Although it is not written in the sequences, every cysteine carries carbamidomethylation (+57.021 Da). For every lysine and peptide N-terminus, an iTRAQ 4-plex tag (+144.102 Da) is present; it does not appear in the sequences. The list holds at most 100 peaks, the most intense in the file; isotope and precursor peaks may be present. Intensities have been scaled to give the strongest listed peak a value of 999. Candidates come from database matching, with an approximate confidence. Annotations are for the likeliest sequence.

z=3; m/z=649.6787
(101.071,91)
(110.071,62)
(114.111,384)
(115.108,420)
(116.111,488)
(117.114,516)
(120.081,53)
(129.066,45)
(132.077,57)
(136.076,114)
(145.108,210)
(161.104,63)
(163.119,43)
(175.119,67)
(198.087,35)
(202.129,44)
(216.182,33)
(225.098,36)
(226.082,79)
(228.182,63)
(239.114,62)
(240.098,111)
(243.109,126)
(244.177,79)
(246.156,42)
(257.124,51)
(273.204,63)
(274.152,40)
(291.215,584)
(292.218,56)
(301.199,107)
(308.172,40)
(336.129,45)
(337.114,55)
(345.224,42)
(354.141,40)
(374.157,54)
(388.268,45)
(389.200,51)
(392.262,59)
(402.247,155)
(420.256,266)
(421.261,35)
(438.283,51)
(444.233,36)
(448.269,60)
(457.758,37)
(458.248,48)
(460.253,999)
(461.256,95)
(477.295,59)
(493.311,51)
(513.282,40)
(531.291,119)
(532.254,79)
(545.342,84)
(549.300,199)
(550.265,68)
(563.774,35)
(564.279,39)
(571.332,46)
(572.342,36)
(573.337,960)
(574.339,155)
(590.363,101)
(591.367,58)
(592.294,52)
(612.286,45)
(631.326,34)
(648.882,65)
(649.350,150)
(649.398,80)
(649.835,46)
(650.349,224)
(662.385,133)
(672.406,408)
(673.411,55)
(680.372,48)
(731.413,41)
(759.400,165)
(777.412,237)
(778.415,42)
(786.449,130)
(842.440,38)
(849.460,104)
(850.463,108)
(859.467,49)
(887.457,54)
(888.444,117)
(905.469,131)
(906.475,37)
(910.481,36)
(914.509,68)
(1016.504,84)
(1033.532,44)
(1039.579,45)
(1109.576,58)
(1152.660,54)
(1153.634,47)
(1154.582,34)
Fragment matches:
  291.22 y_1
  420.26 y_2
  549.30 y_3
  662.39 y_4
  777.41 y_5
  905.47 y_6
  1033.53 y_7
  244.18 b_1
  345.22 b_2
  460.25 b_3
  573.34 b_4
  672.41 b_5
  786.45 b_6
  914.51 b_7
  273.20 y_1-H2O
  402.25 y_2-H2O
  531.29 y_3-H2O
  759.40 y_5-H2O
  887.46 y_6-H2O
  888.44 y_6-NH3
  444.23 y_6-H2O(2+)
  1016.50 y_7-NH3
  216.18 a_1
  545.34 a_4
  243.11 NQ internal
  257.12 QQ internal
  101.07 immonium Q
  145.11 cleaved tag
  114.11 reporter ion
  115.11 reporter ion
  116.11 reporter ion
  117.11 reporter ion
  292.22 y_1 isotope
  421.26 y_2 isotope
  461.26 b_3 isotope
  574.34 b_4 isotope
  673.41 b_5 isotope
  778.42 y_5 isotope
  906.48 y_6 isotope
Candidate: VTDLVNQQQS(fo)LEEK, probability 90%
PTMs: formylation on S10
Monoisotopic mass: 1946.0200 Da
Error: -3.0 ppm
Explained intensity: 68%
Backbone bonds with an ion: 13 of 13
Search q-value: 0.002
Source protein: Outer dense fiber protein 2 (Odf2, A3KGV1)
Protein positions: 469-482
Protein's organism: Mus musculus
Residues the ladder does not order: none

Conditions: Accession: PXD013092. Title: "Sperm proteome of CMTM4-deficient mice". The sample comes from Mus musculus. The digest was prepared with trypsin. Instrument = Q Exactive.